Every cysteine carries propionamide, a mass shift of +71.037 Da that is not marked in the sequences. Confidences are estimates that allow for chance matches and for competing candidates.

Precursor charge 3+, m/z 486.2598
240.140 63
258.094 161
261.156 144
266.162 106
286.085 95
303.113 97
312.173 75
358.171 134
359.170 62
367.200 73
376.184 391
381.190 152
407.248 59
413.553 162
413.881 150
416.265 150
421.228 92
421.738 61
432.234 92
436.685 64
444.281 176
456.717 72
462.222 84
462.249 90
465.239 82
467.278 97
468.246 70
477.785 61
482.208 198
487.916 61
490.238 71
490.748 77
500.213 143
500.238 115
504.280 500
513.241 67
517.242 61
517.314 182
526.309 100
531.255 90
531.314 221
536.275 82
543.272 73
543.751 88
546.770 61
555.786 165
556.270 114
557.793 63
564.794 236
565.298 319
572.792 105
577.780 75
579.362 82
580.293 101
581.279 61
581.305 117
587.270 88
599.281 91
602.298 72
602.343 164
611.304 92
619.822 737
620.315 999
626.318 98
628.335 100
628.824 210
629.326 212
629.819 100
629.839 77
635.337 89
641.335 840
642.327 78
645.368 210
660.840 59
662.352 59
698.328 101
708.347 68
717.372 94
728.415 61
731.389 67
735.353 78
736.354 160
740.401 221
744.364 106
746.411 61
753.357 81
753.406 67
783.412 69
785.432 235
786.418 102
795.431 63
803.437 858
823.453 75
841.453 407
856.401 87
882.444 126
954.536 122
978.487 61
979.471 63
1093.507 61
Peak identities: 620.315 -> y11-NH3++, 641.335 -> y6+, 619.822 -> y11-H2O++, 504.280 -> y5+, 841.453 -> y8+, 376.184 -> y4+, 565.298 -> y10++ 13C, 564.794 -> y10++, 740.401 -> y7+, 629.326 -> y11++ 13C, 628.824 -> y11++, 555.786 -> y10-H2O++, 381.190 -> internal HKN(+0.98), 261.156 -> y3+, 358.171 -> y4-H2O+, 954.536 -> y9+, 421.228 -> y8++, 599.281 -> b5-NH3+, 823.453 -> y8-H2O+, 468.246 -> b8-H2O++, 517.242 -> internal QCLT
Ranking:
1. SIQCLTVHKN(+0.98)GGK (confident)
Modifications: deamidation on N10; Calculated monoisotopic mass: 1455.7504 Da; Error: +4.9 ppm; Explained intensity: 42%; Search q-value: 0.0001; From protein: WD repeat-containing protein 1 (WDR1, O75083); Species: Homo sapiens; Neutral mass: 1455.758 Da; Residues whose order the peaks leave open: S1-I2, G11-K13

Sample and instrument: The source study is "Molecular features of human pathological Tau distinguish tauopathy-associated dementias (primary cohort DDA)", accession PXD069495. Sample from Homo sapiens. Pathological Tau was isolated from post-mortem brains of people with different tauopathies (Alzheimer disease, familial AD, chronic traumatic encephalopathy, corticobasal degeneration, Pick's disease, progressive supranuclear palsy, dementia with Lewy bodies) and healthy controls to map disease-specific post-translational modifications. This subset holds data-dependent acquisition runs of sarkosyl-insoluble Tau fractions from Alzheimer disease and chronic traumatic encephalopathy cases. The sample: material: cerebral cortex; clinical group: chronic traumatic encephalopathy; extract: sarkosyl-insoluble fraction. The protease used was trypsin. Spectrometer: timsTOF Pro.